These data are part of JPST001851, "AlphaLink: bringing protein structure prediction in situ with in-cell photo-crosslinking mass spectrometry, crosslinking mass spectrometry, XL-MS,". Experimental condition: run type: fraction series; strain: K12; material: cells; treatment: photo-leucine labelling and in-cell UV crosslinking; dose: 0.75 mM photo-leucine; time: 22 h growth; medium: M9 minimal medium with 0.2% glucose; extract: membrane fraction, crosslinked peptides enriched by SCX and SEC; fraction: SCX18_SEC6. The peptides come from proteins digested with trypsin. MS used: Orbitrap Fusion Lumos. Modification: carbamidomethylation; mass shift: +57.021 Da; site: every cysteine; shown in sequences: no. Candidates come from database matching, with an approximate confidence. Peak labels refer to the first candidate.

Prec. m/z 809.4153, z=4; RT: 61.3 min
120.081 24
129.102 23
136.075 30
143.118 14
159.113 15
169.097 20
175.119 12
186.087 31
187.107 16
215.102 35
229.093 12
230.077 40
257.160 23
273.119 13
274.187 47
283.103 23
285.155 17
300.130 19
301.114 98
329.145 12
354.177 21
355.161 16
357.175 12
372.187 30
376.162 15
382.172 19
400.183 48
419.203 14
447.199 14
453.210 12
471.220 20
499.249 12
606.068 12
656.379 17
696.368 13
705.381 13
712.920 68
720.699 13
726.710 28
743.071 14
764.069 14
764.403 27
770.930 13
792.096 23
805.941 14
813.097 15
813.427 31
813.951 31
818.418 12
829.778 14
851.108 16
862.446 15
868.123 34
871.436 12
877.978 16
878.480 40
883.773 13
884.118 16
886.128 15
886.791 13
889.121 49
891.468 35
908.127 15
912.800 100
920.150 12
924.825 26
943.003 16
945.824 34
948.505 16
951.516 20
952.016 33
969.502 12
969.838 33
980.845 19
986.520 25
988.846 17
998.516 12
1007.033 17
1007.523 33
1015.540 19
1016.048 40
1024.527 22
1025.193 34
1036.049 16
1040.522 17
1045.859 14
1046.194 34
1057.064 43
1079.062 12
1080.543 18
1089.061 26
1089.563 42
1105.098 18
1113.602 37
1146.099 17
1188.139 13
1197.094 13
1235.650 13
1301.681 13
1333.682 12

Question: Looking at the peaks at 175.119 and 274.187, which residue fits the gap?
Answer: Subtraction gives 99.068, which matches the residue mass of valine (V) (99.068).

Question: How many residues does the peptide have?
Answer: 29 residues long.

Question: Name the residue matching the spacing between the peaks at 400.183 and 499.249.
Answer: The gap comes to 99.066. The residue that fits is valine (V), residue mass 99.068.

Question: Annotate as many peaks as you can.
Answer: {"120.081": "imm(F)", "175.119": "y1", "186.087": "int GGA", "187.107": "a2", "215.102": "b2", "230.077": "int DGG", "257.160": "y2-17", "274.187": "y2", "285.155": "int VAN", "300.130": "int ANN", "301.114": "int DGGA", "329.145": "b4", "372.187": "a5", "376.162": "int NNF", "382.172": "b5-18", "400.183": "b5", "447.199": "int ANNF", "499.249": "b6", "656.379": "y5", "712.920": "y12^2+", "764.069": "y19^3+", "764.403": "y19^3+ 13C", "813.097": "y20^3+", "813.427": "y20^3+ 13C", "813.951": "y14^2+", "851.108": "y21^3+", "877.978": "y15^2+", "889.121": "y22^3+", "912.800": "y23^3+", "943.003": "y16-17^2+", "945.824": "y24^3+", "951.516": "y16^2+", "952.016": "y16^2+ 13C", "969.502": "y25^3+", "969.838": "y25^3+ 13C", "1007.033": "y17-17^2+", "1007.523": "y27^3+", "1015.540": "y17^2+", "1016.048": "y17^2+ 13C", "1040.522": "b11-18", "1045.859": "y28^3+", "1046.194": "y28^3+ 13C", "1057.064": "y18-64^2+", "1080.543": "y18-17^2+", "1089.061": "y18^2+", "1089.563": "y18^2+ 13C"}

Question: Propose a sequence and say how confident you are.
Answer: VDGGAVANNFLM[Oxidation]QFQSDILGTRVERPEVR
Match confidence: secure
Other contenders: nothing close